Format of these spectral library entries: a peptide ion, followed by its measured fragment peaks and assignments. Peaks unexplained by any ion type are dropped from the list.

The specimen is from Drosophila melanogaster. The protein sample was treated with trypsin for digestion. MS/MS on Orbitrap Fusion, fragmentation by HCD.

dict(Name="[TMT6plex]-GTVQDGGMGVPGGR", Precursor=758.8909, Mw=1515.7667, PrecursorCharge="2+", productMz=[155.082,158.092,175.119,212.103,215.113,230.170,232.140,259.197,272.135,287.191,289.161,303.111,360.244,369.188,370.228,386.214,388.239,459.312,468.256,469.297,485.282,487.307,542.304,587.371,615.366,673.345,730.394,749.886,787.387,816.440,826.426,844.436,885.388,902.415,947.482,975.477,1004.503,1012.463,1013.447,1030.473,1032.497,1103.570,1129.541,1131.565,1230.588], h=[46,61,195,60,22,643,25,46,69,145,31,17,124,531,28,445,255,143,18,25,47,179,83,42,155,32,469,89,1000,21,24,272,23,144,60,141,24,22,39,133,470,167,93,194,56], assignment=["internal-PG","y1-NH3","y1","internal-PGG","y2-NH3","intact tag","y2","a1","y3-NH3","b1","y3","internal-GGMG","a2","y4-NH3","b2-H2O","y4","b2","a3","y5-NH3","b3-H2O","y5","b3","y6","a4","b4","y7","b5","p-H2O(2+)","y9","a7","b7-H2O","b7","y10-NH3","y10","a8","b8","a9","y11-H2O","y11-NH3","y11","b9","a10","y12","b10","y13"])
Estimated confidence: 99%

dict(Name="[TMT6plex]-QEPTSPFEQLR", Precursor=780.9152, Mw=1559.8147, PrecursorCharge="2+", productMz=[120.081,158.092,175.119,217.133,230.170,240.098,245.128,258.108,271.176,277.118,288.202,330.233,358.228,374.170,398.250,399.234,405.176,416.261,459.276,461.202,487.270,502.229,528.277,545.302,584.323,615.313,657.376,659.302,667.361,685.370,692.372,744.408,754.392,771.909,772.402,789.424,859.430,876.457,977.503,988.530,1016.524,1056.546,1057.532,1074.556,1117.569,1145.565,1185.586,1203.598,1245.627,1273.623], h=[18,89,363,83,693,30,86,38,69,18,67,319,589,141,23,48,18,228,345,31,742,109,19,46,51,46,46,40,41,136,24,102,198,62,628,223,32,120,69,63,106,53,68,1000,42,160,73,235,28,79], assignment=["imm(F)","y1-NH3","y1","internal-PF-CO","intact tag","internal-EQ-H2O","internal-PF","internal-EQ","y2-NH3","internal-FE","y2","a1","b1","internal-PFE","y3-H2O","y3-NH3","internal-FEQ","y3","a2","internal-SPFE","b2","internal-PFEQ","y4-NH3","y4","b3","internal-PFEQL","a4","internal-PTSPFE","b4-H2O","b4","y5","a5","b5-H2O","p-H2O(2+)","b5","y6","y7-NH3","y7","y8","a7","b7","y9-H2O","y9-NH3","y9","a8","b8","y10-H2O","y10","a9","b9"])
Estimated confidence: 99%